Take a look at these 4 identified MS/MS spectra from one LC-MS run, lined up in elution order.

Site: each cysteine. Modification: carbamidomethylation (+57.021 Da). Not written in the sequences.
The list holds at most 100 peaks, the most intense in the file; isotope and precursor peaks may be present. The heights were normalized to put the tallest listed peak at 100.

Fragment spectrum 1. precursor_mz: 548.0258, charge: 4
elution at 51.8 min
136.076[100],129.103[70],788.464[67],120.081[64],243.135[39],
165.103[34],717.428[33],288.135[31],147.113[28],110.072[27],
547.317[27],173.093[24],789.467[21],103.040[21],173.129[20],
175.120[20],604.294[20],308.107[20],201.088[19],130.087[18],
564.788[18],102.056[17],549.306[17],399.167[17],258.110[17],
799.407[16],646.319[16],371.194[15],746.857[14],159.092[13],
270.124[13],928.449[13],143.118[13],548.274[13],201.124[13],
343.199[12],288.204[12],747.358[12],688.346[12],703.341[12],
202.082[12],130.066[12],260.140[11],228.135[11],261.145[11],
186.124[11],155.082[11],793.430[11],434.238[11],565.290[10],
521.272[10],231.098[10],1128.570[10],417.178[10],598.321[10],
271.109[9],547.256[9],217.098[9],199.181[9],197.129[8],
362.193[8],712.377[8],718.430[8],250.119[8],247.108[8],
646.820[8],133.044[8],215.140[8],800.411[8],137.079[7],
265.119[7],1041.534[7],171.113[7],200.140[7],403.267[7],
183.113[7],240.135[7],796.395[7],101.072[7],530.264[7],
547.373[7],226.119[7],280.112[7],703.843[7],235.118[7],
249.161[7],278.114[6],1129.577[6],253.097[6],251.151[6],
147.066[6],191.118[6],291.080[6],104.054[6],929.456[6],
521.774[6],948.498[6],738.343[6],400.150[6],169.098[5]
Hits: {"AEGLINVSNYSLESGHDQKK": "firm"}
Annotation: 101.072 Q immonium | 102.056 E immonium | 110.072 H immonium | 129.103 y1-H2O | 130.087 y1-NH3 | 136.076 Y immonium | 137.079 Y immonium isotope | 147.113 y1 | 173.093 a2 | 201.088 b2 | 258.110 b3 | 343.199 a4 | 371.194 b4 | 403.267 y3 | 521.272 y9++ | 521.774 y9++ isotope | 564.788 y10++ | 565.290 y10++ isotope | 598.321 b6 | 646.319 y11++ | 646.820 y11++ isotope | 703.341 y12++ | 703.843 y12++ isotope | 712.377 y6 | 738.343 y13-NH3++ | 746.857 y13++ | 747.358 y13++ isotope | 796.395 y14++ | 799.407 y7 | 800.411 y7 isotope | 928.449 y8 | 929.456 y8 isotope | 1041.534 y9 | 1128.570 y10 | 1129.577 y10 isotope

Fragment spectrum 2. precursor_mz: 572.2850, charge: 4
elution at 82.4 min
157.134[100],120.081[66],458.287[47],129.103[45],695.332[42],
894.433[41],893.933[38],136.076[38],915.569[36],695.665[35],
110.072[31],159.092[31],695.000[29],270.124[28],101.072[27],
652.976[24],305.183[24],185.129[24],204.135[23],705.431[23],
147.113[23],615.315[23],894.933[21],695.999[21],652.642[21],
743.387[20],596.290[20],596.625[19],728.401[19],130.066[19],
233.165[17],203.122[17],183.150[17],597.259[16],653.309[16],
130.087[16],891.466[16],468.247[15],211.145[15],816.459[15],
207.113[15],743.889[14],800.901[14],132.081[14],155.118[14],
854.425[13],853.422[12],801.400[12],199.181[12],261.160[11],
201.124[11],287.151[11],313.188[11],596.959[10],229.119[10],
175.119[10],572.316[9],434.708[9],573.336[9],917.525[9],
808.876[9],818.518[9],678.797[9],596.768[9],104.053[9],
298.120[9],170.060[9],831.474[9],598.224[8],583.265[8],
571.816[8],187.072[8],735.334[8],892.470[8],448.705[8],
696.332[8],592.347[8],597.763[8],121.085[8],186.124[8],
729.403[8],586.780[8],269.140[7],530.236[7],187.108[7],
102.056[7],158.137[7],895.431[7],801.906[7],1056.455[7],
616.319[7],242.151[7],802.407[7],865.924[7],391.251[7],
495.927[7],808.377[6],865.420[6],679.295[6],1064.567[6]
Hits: {"AIQWGEDGRPFHYLFYTGK at M+1": "good"}
Annotation: 101.072 Q immonium | 102.056 E immonium | 110.072 H immonium | 120.081 F immonium | 121.085 F immonium isotope | 129.103 y1-H2O | 130.087 y1-NH3 | 136.076 Y immonium | 147.113 y1 | 157.134 a2 | 158.137 a2 isotope | 159.092 W immonium | 185.129 b2 | 186.124 y2-H2O | 187.072 GE internal | 187.108 y2-NH3 | 204.135 y2 | 233.165 LF-CO internal | 242.151 IQ internal | 261.160 LF internal | 305.183 y3 | 313.188 b3 | 468.247 y4 | 495.927 y12+++ | 596.290 y15+++ | 596.625 y15+++ isotope | 596.959 y15+++ 2nd isotope | 615.315 y5 | 616.319 y5 isotope | 728.401 y6 | 729.403 y6 isotope | 743.387 y12++ | 743.889 y12++ isotope | 800.901 y13++ | 801.400 y13++ isotope | 801.906 y13++ 2nd isotope | 802.407 y13++ 3rd isotope | 865.420 y14++ | 865.924 y14++ isotope | 891.466 y7 | 892.470 y7 isotope | 893.933 y15++ | 894.433 y15++ isotope | 894.933 y15++ 2nd isotope | 895.431 y15++ 3rd isotope

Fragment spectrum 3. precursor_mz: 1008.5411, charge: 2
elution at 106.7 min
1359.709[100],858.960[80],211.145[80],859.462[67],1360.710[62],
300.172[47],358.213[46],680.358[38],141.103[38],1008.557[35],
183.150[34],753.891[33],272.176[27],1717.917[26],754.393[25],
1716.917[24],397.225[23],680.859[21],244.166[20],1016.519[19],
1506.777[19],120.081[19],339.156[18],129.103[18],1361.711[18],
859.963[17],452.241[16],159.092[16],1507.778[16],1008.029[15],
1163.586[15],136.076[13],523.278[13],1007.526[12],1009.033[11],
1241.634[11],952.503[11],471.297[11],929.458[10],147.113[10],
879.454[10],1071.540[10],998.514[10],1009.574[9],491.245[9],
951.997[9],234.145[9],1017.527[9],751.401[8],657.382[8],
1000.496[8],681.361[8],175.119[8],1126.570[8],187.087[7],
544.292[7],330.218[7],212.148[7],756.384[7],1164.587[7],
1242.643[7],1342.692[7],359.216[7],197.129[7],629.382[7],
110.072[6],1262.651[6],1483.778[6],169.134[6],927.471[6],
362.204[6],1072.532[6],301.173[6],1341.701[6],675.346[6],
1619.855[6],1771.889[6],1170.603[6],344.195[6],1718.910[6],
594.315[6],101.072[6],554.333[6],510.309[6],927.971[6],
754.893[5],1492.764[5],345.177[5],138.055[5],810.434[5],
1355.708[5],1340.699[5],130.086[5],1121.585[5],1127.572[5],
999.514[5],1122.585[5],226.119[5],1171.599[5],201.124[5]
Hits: {"IWPLFPVFHQFLEQSK": "firm"}
Annotation: 101.072 Q immonium | 110.072 H immonium | 120.081 F immonium | 129.103 y1-H2O | 130.086 y1-NH3 | 147.113 y1 | 159.092 W immonium | 169.134 PV-CO internal | 183.150 PL-CO internal | 197.129 PV internal | 211.145 PL internal | 212.148 PL internal isotope | 234.145 y2 | 272.176 a2 | 300.172 b2 | 301.173 b2 isotope | 344.195 y3-H2O | 345.177 y3-NH3 | 358.213 PLF internal | 359.216 PLF internal isotope | 362.204 y3 | 397.225 b3 | 491.245 y4 | 510.309 b4 | 544.292 WPLF internal | 554.333 PLFPV internal | 629.382 a5 | 657.382 b5 | 680.358 y11++ | 680.859 y11++ isotope | 681.361 y11++ 2nd isotope | 751.401 y6 | 753.891 y12++ | 754.393 y12++ isotope | 754.893 y12++ 2nd isotope | 756.384 PVFHQF internal | 810.434 y13++ | 858.960 y14++ | 859.462 y14++ isotope | 859.963 y14++ 2nd isotope | 879.454 y7 | 951.997 y15++ | 952.503 y15++ isotope | 998.514 y8-H2O | 999.514 y8-H2O isotope | 1016.519 y8 | 1017.527 y8 isotope | 1163.586 y9 | 1164.587 y9 isotope | 1262.651 y10 | 1341.701 y11-H2O | 1342.692 y11-NH3 | 1359.709 y11 | 1360.710 y11 isotope | 1361.711 y11 2nd isotope | 1506.777 y12 | 1507.778 y12 isotope | 1619.855 y13 | 1716.917 y14 | 1717.917 y14 isotope | 1718.910 y14 2nd isotope

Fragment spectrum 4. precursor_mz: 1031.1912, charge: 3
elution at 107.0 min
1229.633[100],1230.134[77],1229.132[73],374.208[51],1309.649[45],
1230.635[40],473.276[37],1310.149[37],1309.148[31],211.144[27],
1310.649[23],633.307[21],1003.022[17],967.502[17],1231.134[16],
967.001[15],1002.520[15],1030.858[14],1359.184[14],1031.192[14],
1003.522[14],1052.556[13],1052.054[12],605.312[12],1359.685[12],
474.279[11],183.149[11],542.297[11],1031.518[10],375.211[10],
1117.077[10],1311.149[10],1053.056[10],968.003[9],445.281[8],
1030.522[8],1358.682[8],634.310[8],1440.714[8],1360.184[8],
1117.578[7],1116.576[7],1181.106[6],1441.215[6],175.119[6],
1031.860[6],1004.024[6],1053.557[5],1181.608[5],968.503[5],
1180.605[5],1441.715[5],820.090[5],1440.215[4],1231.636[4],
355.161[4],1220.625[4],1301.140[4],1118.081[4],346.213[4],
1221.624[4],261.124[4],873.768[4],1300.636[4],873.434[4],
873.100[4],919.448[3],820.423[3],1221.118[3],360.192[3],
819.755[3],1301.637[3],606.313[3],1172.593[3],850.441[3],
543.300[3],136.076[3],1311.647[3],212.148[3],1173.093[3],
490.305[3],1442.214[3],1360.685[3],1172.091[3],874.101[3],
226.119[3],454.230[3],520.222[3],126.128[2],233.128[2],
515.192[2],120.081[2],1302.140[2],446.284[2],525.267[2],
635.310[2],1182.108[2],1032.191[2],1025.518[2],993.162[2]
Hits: {"(+42.01)-LGYVCPQEVAPMLQQFIRPWCTSLR": "good"}
Annotation: 120.081 F immonium | 136.076 Y immonium | 175.119 y1 | 226.119 PQ internal | 355.161 PQE internal | 454.230 PQEV internal | 515.192 CPQE internal | 520.222 YVCP internal | 525.267 PQEVA internal | 919.448 y7 | 967.001 y15++ | 967.502 y15++ isotope | 968.003 y15++ 2nd isotope | 968.503 y15++ 3rd isotope | 1002.520 y16++ | 1003.022 y16++ isotope | 1003.522 y16++ 2nd isotope | 1004.024 y16++ 3rd isotope | 1052.054 y17++ | 1052.556 y17++ isotope | 1053.056 y17++ 2nd isotope | 1053.557 y17++ 3rd isotope | 1116.576 y18++ | 1117.077 y18++ isotope | 1117.578 y18++ 2nd isotope | 1118.081 y18++ 3rd isotope | 1172.091 y19-NH3++ | 1172.593 y19-NH3++ isotope | 1173.093 y19-NH3++ 2nd isotope | 1180.605 y19++ | 1181.106 y19++ isotope | 1181.608 y19++ 2nd isotope | 1182.108 y19++ 3rd isotope | 1220.625 y20-NH3++ | 1221.118 y20-NH3++ isotope | 1221.624 y20-NH3++ 2nd isotope | 1229.132 y20++ | 1229.633 y20++ isotope | 1230.134 y20++ 2nd isotope | 1230.635 y20++ 3rd isotope | 1300.636 y21-NH3++ | 1301.140 y21-NH3++ isotope | 1301.637 y21-NH3++ 2nd isotope | 1302.140 y21-NH3++ 3rd isotope | 1309.148 y21++ | 1309.649 y21++ isotope | 1310.149 y21++ 2nd isotope | 1310.649 y21++ 3rd isotope | 1358.682 y22++ | 1359.184 y22++ isotope | 1359.685 y22++ 2nd isotope | 1360.184 y22++ 3rd isotope | 1440.215 y23++ | 1440.714 y23++ isotope | 1441.215 y23++ 2nd isotope | 1441.715 y23++ 3rd isotope

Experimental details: The analysed material came from Homo sapiens. The sample: material: bladder tissue; method: LC-MS/MS, Q Exactive HF. The peptides result from digestion with trypsin. Fragmentation method: HCD.